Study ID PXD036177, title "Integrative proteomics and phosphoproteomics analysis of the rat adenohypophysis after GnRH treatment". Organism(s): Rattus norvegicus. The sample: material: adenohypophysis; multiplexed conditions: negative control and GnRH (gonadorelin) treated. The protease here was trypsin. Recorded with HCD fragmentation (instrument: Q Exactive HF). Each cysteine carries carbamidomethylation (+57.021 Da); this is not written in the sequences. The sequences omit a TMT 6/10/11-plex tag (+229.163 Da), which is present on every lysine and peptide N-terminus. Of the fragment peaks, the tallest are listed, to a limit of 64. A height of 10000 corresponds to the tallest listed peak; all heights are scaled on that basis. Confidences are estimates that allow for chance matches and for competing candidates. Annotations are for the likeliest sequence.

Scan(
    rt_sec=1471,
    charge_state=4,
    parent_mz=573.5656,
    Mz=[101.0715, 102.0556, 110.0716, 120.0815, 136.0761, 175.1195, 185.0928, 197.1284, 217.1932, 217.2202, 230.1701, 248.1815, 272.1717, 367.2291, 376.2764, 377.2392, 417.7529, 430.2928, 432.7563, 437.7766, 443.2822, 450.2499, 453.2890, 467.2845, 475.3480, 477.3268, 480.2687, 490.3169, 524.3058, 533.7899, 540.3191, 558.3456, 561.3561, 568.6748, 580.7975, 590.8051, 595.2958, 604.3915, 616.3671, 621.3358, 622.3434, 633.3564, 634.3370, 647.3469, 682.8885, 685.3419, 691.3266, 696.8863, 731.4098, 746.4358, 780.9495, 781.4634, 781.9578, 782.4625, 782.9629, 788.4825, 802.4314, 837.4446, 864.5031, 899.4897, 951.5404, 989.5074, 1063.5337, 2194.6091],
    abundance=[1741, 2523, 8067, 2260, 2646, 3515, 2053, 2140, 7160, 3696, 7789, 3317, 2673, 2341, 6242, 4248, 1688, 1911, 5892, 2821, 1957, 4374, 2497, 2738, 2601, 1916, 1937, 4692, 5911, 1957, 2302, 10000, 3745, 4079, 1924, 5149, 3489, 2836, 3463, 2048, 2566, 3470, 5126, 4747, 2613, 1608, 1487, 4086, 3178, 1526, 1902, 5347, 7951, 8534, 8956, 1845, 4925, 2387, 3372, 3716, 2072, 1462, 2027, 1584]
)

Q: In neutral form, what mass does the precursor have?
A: The value is 2290.233 Da, the product of (m/z − 1.00728) and 4.

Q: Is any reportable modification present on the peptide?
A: No modification to report.

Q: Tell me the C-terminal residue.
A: R (arginine).

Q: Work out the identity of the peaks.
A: 101.0715 -> immonium Q, 110.0716 -> immonium H, 120.0815 -> immonium F, 175.1195 -> y1, 230.1701 -> whole tag, 272.1717 -> y2, 377.2392 -> b1, 450.2499 -> y8++, 533.7899 -> b7++, 590.8051 -> b8++, 634.3370 -> y5, 647.3469 -> b9++, 696.8863 -> b10++, 802.4314 -> y7, 837.4446 -> b5-NH3, 899.4897 -> y8, 951.5404 -> b6

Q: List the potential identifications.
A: FPSHRPDNLVPPAPQHPR - 99%

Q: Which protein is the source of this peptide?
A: Thrombospondin type-1 domain-containing protein 4 (Thsd4, A0A8I6AN95), residues 596 to 613.

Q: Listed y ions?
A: y1, y2, y5, y7 and y8.

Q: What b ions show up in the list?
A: b1, b6, b7, b8, b9 and b10.